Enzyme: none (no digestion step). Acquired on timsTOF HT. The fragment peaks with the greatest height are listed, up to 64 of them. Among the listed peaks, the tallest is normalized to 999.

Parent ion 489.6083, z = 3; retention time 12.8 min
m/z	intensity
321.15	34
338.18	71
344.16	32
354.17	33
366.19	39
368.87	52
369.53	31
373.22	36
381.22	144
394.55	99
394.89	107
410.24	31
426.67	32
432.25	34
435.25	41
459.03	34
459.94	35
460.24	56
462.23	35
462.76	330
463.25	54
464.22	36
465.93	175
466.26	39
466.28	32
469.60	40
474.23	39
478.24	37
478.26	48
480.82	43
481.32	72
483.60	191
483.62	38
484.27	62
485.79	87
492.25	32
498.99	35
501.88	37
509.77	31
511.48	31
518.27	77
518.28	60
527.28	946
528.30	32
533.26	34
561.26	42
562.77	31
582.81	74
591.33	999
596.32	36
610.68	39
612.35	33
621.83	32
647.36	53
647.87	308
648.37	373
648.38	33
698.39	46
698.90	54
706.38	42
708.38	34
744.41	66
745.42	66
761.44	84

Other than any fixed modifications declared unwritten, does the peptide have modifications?
The answer is no.

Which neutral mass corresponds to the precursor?
The neutral mass is 1465.803 Da, from (m/z − 1.00728) × 3.

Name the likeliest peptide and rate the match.
ATLKEYPAVRYR (confidence 99%)

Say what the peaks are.
y9(2+) at 591.33, y8(2+) at 527.28, y10(2+) M+1 at 648.37, y7(2+) at 462.76, y10(2+) at 647.87, prec-H2O(3+) at 483.60, y11(3+) at 465.93, y6(2+) at 381.22, y9(3+) M+1 at 394.89, y9(3+) at 394.55, y6 at 761.44, y9-NH3(2+) at 582.81, y2 at 338.18, y6-NH3 at 744.41, y8-H2O(2+) at 518.28, y5-NH3 at 647.36, y11(2+) at 698.39, b6 at 706.38, y2-NH3 at 321.15, y10(3+) at 432.25